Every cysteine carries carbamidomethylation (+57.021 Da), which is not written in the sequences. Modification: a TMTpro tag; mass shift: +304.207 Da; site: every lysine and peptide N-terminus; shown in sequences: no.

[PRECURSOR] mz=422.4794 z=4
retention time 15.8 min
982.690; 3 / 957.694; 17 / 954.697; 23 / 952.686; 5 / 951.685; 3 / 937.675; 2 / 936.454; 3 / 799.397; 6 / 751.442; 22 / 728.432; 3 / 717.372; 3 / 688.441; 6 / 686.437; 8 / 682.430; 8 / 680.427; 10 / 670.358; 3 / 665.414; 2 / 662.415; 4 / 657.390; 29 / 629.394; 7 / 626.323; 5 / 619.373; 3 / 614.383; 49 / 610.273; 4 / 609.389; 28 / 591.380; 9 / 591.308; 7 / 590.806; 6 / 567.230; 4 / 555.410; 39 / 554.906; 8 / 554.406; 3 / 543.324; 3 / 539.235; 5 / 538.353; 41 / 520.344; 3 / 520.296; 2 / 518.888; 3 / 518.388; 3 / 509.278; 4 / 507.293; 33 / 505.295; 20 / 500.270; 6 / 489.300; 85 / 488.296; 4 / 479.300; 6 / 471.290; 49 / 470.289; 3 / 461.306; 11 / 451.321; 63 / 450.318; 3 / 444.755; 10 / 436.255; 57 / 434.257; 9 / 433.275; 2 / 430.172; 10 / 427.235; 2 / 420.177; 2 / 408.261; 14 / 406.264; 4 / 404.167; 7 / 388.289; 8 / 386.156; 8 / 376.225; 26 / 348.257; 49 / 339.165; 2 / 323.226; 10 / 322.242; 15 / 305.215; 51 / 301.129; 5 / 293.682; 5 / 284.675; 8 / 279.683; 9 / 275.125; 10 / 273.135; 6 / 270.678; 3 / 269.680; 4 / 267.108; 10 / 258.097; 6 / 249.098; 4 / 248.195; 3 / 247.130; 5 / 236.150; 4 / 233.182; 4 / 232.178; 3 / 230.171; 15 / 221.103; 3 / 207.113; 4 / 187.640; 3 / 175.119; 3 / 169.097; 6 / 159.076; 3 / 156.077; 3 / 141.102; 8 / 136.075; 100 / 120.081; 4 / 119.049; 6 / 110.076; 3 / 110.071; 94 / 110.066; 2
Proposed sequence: MAYEHHYK
Certainty: 0.99
Mods: only the fixed ones
Calculated monoisotopic mass: 1685.8845 Da
Precursor neutral mass: 1685.888 Da
Specificity: one end was not made by the enzyme
Order not fixed by the main ion series: none
Matched peaks: y_1 451.321, y_2 614.383, y_3 751.442, y_3++ 376.225, y_4++ 444.755, y_5++ 509.278, y_6++ 590.806, y_7++ 626.323, b_1 436.255, b_2 507.293, b_3 670.358, b_4 799.397, b_5 936.454, y_5-H2O++ 500.270, a_1 408.261, a_2 479.300, EHH-H2O internal 386.156, EHH internal 404.167, YEH internal 430.172, YEHH internal 567.230, imm(H) 110.071, imm(Y) 136.075, whole tag 305.215, y_6++ iso1 591.308

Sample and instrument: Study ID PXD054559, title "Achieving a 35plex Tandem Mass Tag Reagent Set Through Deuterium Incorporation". The sample under study is from Homo sapiens. Conditions of this sample: material: cells. The peptides come from proteins digested with trypsin. Fragmentation was done with HCD.